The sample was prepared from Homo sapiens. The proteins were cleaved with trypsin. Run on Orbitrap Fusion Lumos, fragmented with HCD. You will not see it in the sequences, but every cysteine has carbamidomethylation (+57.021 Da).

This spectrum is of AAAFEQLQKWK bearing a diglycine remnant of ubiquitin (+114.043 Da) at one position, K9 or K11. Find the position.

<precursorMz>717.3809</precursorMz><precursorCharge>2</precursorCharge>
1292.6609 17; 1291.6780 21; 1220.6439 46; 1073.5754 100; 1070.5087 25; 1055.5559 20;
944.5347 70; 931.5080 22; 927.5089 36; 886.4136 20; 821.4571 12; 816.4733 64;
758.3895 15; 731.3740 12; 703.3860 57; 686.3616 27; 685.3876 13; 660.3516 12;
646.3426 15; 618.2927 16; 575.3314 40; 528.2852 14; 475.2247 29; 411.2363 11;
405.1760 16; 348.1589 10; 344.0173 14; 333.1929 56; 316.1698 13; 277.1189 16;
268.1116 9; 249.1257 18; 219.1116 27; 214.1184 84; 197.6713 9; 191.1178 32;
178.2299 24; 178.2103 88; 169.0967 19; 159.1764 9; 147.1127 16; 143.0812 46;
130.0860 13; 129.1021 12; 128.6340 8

A fit to y_1 at 147.1127 and y_2 at 333.1929 is obtained with K9 and not with K11. AAAFEQLQK(+114.04)WK, with K9 as the site.

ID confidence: secure
Annotation:
129.10 y_1-H2O
130.09 y_1-NH3
143.08 b_2
147.11 y_1
191.12 internal-AF-CO
214.12 b_3
219.11 internal-AF
249.13 internal-FE-CO
277.12 internal-FE
316.17 y_2-NH3
333.19 y_2
405.18 internal-FEQ
528.29 y_7-H2O^2+
575.33 y_3
618.29 b_6
646.34 y_9^2+
686.36 y_4-NH3
703.39 y_4
731.37 b_7
816.47 y_5
927.51 y_6-NH3
944.53 y_6
1055.56 y_7-H2O
1073.58 y_7
1220.64 y_8
1291.68 y_9